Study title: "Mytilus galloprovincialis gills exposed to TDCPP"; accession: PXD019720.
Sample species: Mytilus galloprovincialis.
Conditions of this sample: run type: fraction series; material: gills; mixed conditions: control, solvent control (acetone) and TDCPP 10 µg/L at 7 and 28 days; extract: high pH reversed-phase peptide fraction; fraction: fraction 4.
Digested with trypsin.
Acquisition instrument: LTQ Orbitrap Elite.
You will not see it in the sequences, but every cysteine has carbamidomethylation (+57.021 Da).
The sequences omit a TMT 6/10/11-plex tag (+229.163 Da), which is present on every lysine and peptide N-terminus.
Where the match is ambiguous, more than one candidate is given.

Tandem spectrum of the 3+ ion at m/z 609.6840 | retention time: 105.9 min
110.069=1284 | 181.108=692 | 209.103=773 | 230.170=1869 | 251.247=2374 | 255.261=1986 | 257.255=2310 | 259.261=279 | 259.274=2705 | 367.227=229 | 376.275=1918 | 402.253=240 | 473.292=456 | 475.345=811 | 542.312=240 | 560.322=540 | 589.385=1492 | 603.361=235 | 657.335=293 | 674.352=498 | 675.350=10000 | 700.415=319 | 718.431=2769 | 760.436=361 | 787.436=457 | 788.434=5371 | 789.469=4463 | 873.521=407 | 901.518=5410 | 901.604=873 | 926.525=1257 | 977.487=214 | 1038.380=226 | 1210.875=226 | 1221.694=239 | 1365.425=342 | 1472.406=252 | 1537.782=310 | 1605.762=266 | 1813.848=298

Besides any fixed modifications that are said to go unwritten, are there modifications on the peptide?
Modifications to report: none.

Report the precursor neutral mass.
It is 1826.030 Da, since (m/z − 1.00728) × 3 gives that value.

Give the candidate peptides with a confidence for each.
ATASDLLHAENVK
Probability correct: 0.99
Close rivals: none

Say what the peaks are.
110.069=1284 [?] | 181.108=692 [int. HA-CO] | 209.103=773 [int. HA] | 230.170=1869 [cleaved tag] | 251.247=2374 [?] | 255.261=1986 [?] | 257.255=2310 [?] | 259.261=279 [?] | 259.274=2705 [?] | 367.227=229 [?] | 376.275=1918 [y1] | 402.253=240 [b2] | 473.292=456 [b3] | 475.345=811 [y2] | 542.312=240 [b4-H2O] | 560.322=540 [b4] | 589.385=1492 [y3] | 603.361=235 [?] | 657.335=293 [b5-H2O] | 674.352=498 [?] | 675.350=10000 [b5] | 700.415=319 [y4-H2O] | 718.431=2769 [y4] | 760.436=361 [a6] | 787.436=457 [?] | 788.434=5371 [b6] | 789.469=4463 [y5] | 873.521=407 [a7] | 901.518=5410 [b7] | 901.604=873 [?] | 926.525=1257 [y6] | 977.487=214 [?] | 1038.380=226 [?] | 1210.875=226 [?] | 1221.694=239 [?] | 1365.425=342 [?] | 1472.406=252 [?] | 1537.782=310 [?] | 1605.762=266 [?] | 1813.848=298 [?]

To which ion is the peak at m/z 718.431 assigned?
m/z 718.431, ion y4, the last 4 residues (ENVK), charge 1+.

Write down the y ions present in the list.
y1, y2, y3, y4, y5 and y6.

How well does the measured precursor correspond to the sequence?
A theoretical m/z of 609.6841 puts the error at -0.1 ppm.